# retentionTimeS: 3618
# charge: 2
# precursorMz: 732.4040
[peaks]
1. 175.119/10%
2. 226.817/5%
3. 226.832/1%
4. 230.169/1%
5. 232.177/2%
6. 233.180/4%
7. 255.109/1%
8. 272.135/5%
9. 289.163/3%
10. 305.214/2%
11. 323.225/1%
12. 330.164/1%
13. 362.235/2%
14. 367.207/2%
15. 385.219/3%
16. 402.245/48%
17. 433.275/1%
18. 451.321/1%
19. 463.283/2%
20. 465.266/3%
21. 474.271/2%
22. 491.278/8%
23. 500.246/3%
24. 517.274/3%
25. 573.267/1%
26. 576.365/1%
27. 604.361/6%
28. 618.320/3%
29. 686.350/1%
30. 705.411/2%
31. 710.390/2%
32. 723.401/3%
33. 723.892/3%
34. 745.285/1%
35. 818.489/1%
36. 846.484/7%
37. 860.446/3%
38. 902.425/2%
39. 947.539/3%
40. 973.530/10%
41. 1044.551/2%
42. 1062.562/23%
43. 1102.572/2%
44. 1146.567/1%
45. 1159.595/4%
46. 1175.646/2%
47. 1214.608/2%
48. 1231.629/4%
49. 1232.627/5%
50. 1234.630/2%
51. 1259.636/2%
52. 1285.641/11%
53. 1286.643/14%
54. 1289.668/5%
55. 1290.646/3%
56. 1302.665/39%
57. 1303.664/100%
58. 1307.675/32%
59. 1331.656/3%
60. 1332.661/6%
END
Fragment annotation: [(175.119, "y1"), (289.163, "y2"), (402.245, "y3"), (517.274, "y4"), (618.320, "y5"), (860.446, "y7"), (973.530, "y8"), (1102.572, "y9"), (362.235, "b1"), (491.278, "b2"), (604.361, "b3"), (846.484, "b5"), (947.539, "b6"), (1062.562, "b7"), (1175.646, "b8"), (272.135, "y2-NH3"), (385.219, "y3-NH3"), (500.246, "y4-NH3"), (1044.551, "b7-H2O"), (463.283, "a2"), (576.365, "a3"), (818.489, "a5"), (723.401, "parent-H2O²⁺"), (723.892, "parent-NH3²⁺"), (330.164, "int(ITD)"), (305.214, "cleaved tag")]
Leading candidate: [TMTpro]-GELEITDINR - 95%
Elemental formula: C56[13C]7H107N15[15N]2O22
Monoisotopic mass: 1462.7952 Da
Precursor error: -1.2 ppm
Bonds covered: 8 of 9
Observed mass: 1462.793 Da

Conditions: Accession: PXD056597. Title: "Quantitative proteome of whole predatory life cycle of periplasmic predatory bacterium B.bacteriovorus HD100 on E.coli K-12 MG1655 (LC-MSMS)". The sample is from Bdellovibrio bacteriovorus HD100. Sample details: strain: HD100 and K-12 MG1655; material: cell pellet; genotype: wild type; medium: Ca/HEPES buffer. The protein sample was treated with trypsin for digestion. Spectra from Orbitrap Fusion Lumos.